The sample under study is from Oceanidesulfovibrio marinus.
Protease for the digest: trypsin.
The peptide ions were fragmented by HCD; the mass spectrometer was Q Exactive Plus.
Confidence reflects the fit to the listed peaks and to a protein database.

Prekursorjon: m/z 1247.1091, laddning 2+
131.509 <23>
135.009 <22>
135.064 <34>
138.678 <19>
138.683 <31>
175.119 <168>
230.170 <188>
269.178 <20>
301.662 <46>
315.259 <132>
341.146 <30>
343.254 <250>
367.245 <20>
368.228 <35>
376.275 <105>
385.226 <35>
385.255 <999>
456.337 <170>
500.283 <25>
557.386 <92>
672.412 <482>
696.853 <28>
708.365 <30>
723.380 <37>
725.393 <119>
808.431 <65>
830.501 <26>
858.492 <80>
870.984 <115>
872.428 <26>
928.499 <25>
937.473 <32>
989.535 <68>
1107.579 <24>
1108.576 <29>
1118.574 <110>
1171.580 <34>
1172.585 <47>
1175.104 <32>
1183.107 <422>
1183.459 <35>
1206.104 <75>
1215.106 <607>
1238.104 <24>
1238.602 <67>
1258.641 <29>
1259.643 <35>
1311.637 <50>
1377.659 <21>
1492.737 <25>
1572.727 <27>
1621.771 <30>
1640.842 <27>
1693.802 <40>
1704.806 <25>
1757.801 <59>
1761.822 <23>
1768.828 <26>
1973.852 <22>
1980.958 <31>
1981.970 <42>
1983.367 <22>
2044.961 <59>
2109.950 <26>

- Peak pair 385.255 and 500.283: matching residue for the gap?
  The match is aspartate (D): gap 115.028, residue mass 115.027.

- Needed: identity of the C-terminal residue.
  Arginine, R.

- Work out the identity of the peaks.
  175.119	y1
385.255	y3
500.283	y4
725.393	y6
872.428	y7
1171.580	y10
343.254	b1
456.337	b2
557.386	b3
672.412	b4
858.492	b5
989.535	b6
1118.574	b7
1492.737	b11
1621.771	b12
1768.828	b13
367.245	y3-H2O
368.228	y3-NH3
708.365	y6-NH3
808.431	y7-CH4SO
937.473	y8-CH4SO
1107.579	y10-CH4SO
1311.637	y12-CH4SO
1757.801	y15-CH4SO
1704.806	b13-CH4SO
2044.961	b16-CH4SO
315.259	a1
830.501	a5
1215.106	precursor-CH4SO++
1238.104	precursor-H2O++
341.146	PQD internal
230.170	cleaved tag
1108.576	y10-CH4SO isotope
1172.585	y10 isotope
1238.602	precursor-H2O++ isotope

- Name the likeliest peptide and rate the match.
  [TMT6plex]-ILTDWMEGM[Oxidation]GIEM[Oxidation]PQDPLR
Probability correct: 99%
Lower-ranked matches: nothing close